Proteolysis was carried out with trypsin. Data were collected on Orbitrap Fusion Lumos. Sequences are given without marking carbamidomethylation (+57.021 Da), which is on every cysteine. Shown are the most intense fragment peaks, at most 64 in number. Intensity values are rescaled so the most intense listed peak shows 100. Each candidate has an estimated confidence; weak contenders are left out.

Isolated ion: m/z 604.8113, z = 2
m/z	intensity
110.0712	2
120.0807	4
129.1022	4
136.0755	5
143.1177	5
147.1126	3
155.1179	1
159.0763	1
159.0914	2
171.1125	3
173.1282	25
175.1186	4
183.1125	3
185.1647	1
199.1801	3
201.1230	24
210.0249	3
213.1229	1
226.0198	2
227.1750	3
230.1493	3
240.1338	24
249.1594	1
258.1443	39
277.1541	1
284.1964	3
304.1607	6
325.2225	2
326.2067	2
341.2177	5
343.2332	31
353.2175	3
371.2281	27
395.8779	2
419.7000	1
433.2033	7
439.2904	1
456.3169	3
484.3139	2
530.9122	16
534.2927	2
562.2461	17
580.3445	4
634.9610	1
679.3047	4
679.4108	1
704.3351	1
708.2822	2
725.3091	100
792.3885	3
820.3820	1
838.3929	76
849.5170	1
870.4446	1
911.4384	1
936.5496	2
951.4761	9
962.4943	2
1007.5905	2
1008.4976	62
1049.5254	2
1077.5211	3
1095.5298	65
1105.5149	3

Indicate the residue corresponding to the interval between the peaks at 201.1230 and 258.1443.
The peaks are 57.0213 apart, matching glycine (G) with residue mass 57.0215.

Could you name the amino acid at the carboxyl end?
Arginine (R)

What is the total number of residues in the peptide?
Residue count: 10.

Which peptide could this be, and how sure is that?
#1 ISGLIYEET(+27.99)R: 90%

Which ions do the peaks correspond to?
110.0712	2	unknown
120.0807	4	unknown
129.1022	4	unknown
136.0755	5	imm. Y
143.1177	5	internal GL-CO
147.1126	3	unknown
155.1179	1	unknown
159.0763	1	unknown
159.0914	2	unknown
171.1125	3	internal GL
173.1282	25	a2
175.1186	4	y1
183.1125	3	b2-H2O
185.1647	1	unknown
199.1801	3	internal LI-CO
201.1230	24	b2
210.0249	3	unknown
213.1229	1	unknown
226.0198	2	unknown
227.1750	3	internal LI
230.1493	3	a3
240.1338	24	b3-H2O
249.1594	1	internal IY-CO
258.1443	39	b3
277.1541	1	internal IY
284.1964	3	internal GLI
304.1607	6	y2
325.2225	2	unknown
326.2067	2	unknown
341.2177	5	unknown
343.2332	31	a4
353.2175	3	b4-H2O
371.2281	27	b4
395.8779	2	unknown
419.7000	1	y6^2
433.2033	7	y3
439.2904	1	unknown
456.3169	3	a5
484.3139	2	b5
530.9122	16	unknown
534.2927	2	unknown
562.2461	17	y4
580.3445	4	unknown
634.9610	1	unknown
679.3047	4	unknown
679.4108	1	unknown
704.3351	1	unknown
708.2822	2	y5-NH3
725.3091	100	y5
792.3885	3	unknown
820.3820	1	y6-H2O
838.3929	76	y6
849.5170	1	unknown
870.4446	1	unknown
911.4384	1	unknown
936.5496	2	unknown
951.4761	9	y7
962.4943	2	unknown
1007.5905	2	unknown
1008.4976	62	y8
1049.5254	2	unknown
1077.5211	3	y9-H2O
1095.5298	65	y9
1105.5149	3	unknown